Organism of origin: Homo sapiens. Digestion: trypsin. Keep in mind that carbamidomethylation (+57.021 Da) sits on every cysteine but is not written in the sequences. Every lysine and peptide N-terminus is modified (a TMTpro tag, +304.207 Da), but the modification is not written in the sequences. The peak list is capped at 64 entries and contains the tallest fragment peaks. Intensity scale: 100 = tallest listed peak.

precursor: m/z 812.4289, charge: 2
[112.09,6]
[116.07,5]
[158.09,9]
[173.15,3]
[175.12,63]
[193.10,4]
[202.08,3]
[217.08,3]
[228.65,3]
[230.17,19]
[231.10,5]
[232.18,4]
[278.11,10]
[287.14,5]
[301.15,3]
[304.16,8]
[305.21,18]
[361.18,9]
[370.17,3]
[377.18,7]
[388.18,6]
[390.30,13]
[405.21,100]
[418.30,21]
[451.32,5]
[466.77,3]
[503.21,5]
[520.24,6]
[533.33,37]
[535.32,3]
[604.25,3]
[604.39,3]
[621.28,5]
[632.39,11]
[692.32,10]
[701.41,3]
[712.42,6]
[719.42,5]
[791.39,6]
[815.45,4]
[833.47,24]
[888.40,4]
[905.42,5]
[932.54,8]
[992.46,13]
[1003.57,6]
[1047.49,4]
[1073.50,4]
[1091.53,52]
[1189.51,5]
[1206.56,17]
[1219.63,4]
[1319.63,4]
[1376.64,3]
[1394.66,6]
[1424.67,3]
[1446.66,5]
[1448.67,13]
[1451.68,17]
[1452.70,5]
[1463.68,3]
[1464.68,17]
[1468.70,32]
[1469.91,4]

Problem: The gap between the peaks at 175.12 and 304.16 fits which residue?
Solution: The separation is 129.04, consistent with glutamate (E) at residue mass 129.04.

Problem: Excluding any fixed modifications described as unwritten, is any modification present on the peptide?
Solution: The answer is no.

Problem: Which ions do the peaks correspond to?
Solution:
immonium R-NH3	112.09
y1-NH3	158.09
y1	175.12
int. SN	202.08
int. TD	217.08
int. TE	231.10
y2-NH3	287.14
int. VSN	301.15
y2	304.16
tag ion	305.21
y3-NH3	388.18
a1	390.30
y3	405.21
b1	418.30
y4-NH3	503.21
y4	520.24
b2	533.33
y5-NH3	604.25
a3	604.39
y5	621.28
b3	632.39
y6	692.32
b4	719.42
y7	791.39
b5	833.47
b6	932.54
y9	992.46
b7	1003.57
y10	1091.53
y11	1206.56

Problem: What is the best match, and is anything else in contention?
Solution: LDVSNVATDTER
Posterior probability: 99%

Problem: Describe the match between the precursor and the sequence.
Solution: Against the calculated m/z of 812.4291, the error is -0.2 ppm.